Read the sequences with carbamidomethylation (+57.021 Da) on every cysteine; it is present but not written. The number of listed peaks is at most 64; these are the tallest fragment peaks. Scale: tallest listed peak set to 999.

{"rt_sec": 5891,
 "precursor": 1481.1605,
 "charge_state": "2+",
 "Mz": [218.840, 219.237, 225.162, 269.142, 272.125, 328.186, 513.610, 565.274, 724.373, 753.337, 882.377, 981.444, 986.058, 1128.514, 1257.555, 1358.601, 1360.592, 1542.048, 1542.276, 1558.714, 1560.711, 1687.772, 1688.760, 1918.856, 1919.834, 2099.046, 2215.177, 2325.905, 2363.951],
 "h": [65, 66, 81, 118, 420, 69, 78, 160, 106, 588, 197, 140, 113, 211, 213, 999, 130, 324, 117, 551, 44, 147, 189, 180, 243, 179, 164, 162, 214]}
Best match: DGVIDVDEAQTMETVTEFVEGMQFDR (90%)
PTMs: none | Elemental formula: C125H193N31O48S2 | Error: +0.3 ppm | Matched intensity: 63% | Protein: Chaperonin GroEL (groL, A0A0B7GQ81) | Protein positions: 171-196 | Observed mass: 2960.306 Da
Peaks accounted for:
272.125  b3
328.186  int VID
565.274  y4
753.337  y6
882.377  y7
981.444  y8
1128.514  y9
1257.555  y10
1358.601  y11
1558.714  y13
1687.772  y14
1919.834  y16

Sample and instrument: Sample details: organism: Treponema phagedenis; material: cell pellet. Peptides were generated by digestion with trypsin. Acquisition instrument: Q Exactive.